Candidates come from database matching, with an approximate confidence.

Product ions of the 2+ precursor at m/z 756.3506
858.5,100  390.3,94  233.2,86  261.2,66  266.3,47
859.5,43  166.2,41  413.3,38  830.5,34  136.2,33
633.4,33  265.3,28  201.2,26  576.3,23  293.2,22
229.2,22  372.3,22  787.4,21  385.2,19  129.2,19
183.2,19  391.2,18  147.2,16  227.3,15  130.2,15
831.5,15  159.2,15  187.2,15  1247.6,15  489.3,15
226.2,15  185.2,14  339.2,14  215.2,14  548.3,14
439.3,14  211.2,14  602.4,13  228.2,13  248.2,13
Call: GAHFYGPGAPYEVF
P(correct): 99%
Modified residues: none | Chemical formula: C74H94N16O19 | Monoisotopic mass: 1510.6881 Da | Intensity explained: 44% | Cleavages seen: 9 of 13 | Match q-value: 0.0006 | From protein: Membrane-associated progesterone receptor component 1 (413164, A0A7M7R8M4)
Explained peaks:
858.5,100 [b9]  390.3,94 [?]  233.2,86 [?]  261.2,66 [?]  266.3,47 [b3]
859.5,43 [b9 isotope]  166.2,41 [y1]  413.3,38 [b4]  830.5,34 [?]  136.2,33 [immonium Y]
633.4,33 [b6]  265.3,28 [y2]  201.2,26 [?]  576.3,23 [b5]  293.2,22 [?]
229.2,22 [?]  372.3,22 [?]  787.4,21 [b8]  385.2,19 [a4 or b8-H2O(2+)]  129.2,19 [b2]
183.2,19 [?]  391.2,18 [?]  147.2,16 [?]  227.3,15 [?]  130.2,15 [?]
831.5,15 [?]  159.2,15 [?]  187.2,15 [?]  1247.6,15 [b12]  489.3,15 [?]
226.2,15 [?]  185.2,14 [?]  339.2,14 [?]  215.2,14 [?]  548.3,14 [a5]
439.3,14 [?]  211.2,14 [?]  602.4,13 [?]  228.2,13 [?]  248.2,13 [b3-H2O]

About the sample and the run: Organism: Apis mellifera. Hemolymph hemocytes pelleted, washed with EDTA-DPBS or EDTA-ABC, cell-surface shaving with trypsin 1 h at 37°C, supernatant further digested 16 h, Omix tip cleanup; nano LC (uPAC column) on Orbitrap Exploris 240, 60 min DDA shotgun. Recorded for this sample: material: hemocytes; extract: cell-surface tryptic shaving peptides. Proteins were proteolysed with trypsin. Acquired on Orbitrap Exploris 240 with HCD. The fragment scans are low resolution (about ±0.5 m/z).